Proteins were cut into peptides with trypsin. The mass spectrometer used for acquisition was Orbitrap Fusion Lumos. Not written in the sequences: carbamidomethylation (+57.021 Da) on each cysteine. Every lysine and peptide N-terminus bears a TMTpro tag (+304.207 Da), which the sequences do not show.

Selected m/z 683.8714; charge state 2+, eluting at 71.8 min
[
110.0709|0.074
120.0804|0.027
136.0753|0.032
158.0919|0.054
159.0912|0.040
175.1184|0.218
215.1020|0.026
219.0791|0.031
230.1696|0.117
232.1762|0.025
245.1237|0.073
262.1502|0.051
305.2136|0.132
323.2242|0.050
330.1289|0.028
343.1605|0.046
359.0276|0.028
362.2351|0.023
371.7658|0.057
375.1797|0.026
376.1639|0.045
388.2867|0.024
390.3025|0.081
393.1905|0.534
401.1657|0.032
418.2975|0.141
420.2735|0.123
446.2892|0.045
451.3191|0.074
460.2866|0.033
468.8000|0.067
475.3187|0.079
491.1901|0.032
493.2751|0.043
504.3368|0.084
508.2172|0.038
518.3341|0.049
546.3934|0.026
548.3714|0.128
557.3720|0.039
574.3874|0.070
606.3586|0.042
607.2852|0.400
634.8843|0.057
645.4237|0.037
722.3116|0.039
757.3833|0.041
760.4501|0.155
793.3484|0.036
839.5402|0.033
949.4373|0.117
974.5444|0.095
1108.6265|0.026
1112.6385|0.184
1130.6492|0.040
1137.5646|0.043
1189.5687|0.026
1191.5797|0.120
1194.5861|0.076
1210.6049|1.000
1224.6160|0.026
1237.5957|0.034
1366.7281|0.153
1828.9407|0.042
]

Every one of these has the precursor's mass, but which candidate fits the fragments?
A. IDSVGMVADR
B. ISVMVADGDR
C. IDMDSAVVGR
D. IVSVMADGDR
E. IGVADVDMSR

Choice E (IGVADVDMSR). The number of matched b and y ions is 3 for A, 3 for B, 3 for C, 3 for D and 14 for E.

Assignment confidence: 0.99
Peaks accounted for:
y1-NH3 158.0919
y1 175.1184
internal-DV 215.1020
internal-MS 219.0791
y2-NH3 245.1237
y2 262.1502
cleaved tag 305.2136
internal-DVD 330.1289
internal-GVAD 343.1605
y3-H2O 375.1797
y3-NH3 376.1639
a1 390.3025
y3 393.1905
internal-ADVD 401.1657
b1 418.2975
b2 475.3187
y4-NH3 491.1901
y4 508.2172
a3 546.3934
b3 574.3874
y5 607.2852
b4 645.4237
y6 722.3116
b5 760.4501
y7 793.3484
y9 949.4373
b7 974.5444
precursor 1366.7281